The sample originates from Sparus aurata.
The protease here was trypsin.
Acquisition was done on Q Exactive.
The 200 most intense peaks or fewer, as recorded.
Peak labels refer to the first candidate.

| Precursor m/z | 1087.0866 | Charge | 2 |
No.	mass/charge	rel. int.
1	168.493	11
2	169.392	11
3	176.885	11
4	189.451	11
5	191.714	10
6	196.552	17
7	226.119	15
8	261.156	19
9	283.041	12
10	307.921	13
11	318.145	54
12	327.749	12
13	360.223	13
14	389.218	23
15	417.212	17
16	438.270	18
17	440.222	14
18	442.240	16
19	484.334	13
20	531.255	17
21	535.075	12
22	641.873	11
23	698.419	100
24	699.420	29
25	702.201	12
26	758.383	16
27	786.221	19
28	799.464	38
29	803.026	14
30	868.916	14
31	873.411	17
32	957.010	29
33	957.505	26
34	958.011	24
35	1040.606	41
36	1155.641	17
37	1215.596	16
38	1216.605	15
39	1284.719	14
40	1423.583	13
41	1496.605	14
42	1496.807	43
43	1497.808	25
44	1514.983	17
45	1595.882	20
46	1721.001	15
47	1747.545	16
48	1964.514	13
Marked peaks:
  360.223 y3
  698.419 y7
  799.464 y8
  1040.606 y11
  1155.641 y12
  1496.807 y16
  1595.882 y17
  957.010 y20(2+)
  261.156 b2
  226.119 int. PAG
  318.145 int. PGY
  417.212 int. PGYV
  438.270 int. PAGLV
  531.255 int. PGYVGG
  699.420 y7 isotope
  957.505 y20(2+) isotope
  958.011 y20(2+) 2nd isotope
  1497.808 y16 isotope
Sequences that fit:
#1 FIPGYVGGVQDGALTPAGLVNK 90%
Mods: none
Formula: C100H157N25O29
Mass error: +0.3 ppm
Intensity explained: 56%
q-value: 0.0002
Order not shown by the fragments: F1-I2, P3-Y5, G7-Q10, G12-L14, P16-L19, V20-K22